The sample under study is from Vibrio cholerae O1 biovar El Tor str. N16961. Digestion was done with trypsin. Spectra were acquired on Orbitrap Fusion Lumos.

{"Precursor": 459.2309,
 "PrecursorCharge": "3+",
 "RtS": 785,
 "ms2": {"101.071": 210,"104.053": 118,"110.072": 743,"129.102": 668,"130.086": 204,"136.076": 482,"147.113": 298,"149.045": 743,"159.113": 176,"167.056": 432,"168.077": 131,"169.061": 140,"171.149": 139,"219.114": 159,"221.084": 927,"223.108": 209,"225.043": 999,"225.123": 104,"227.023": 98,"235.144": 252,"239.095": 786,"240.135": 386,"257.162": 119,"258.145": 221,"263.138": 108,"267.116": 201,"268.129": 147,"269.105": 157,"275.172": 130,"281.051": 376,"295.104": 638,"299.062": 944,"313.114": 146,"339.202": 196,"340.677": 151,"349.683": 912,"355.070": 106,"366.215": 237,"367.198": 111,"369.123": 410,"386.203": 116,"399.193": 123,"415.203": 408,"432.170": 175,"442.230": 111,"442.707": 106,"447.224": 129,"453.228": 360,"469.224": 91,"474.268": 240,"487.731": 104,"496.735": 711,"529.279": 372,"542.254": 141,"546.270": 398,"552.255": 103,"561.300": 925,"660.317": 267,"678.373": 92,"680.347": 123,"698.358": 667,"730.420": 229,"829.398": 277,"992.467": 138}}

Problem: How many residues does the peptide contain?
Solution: Its length is 12 residues.

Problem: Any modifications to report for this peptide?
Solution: Nope.

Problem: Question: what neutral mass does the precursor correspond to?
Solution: With 1.00728 as the proton mass, (m/z − 1.00728) × 3 = 1374.671 Da.

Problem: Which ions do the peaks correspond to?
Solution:
ion	m/z
y(1)+	147.113
y(2)+	275.172
y(4)+	474.268
y(5)+	561.300
y(6)+	698.358
y(6)++	349.683
y(7)+	829.398
y(7)++	415.203
y(8)+	992.467
y(8)++	496.735
y(9)++	546.270
y(1)-H2O+	129.102
y(1)-NH3+	130.086
y(2)-NH3+	258.145
y(3)-NH3+	386.203
y(6)-H2O+	680.347
y(6)-H2O++	340.677
y(8)-H2O++	487.731
b(2)-H2O+	168.077
b(2)-NH3+	169.061
b(3)-NH3+	268.129
b(4)-H2O+	366.215
b(4)-NH3+	367.198
b(5)-H2O+	529.279
b(6)-H2O+	660.317
b(7)-H2O++	399.193
b(8)-H2O++	442.707
b(10)-H2O++	542.254
a(1)+	101.071
a(3)+	257.162
prec-H2O+++	453.228
internal VY-CO	235.144
internal VY	263.138
internal MH	269.105
internal YMH	432.170
imm(M)	104.053
imm(H)	110.072
imm(Y)	136.076

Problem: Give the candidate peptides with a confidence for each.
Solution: QGVVYMHSAQQK - 99%

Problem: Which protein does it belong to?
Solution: Lipoprotein (VC_A1016, Q9KKT4), residues 54 to 65.

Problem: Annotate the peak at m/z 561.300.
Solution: That's y(5)+ at m/z 561.300, in other words the last 5 residues (SAQQK), charge 1+.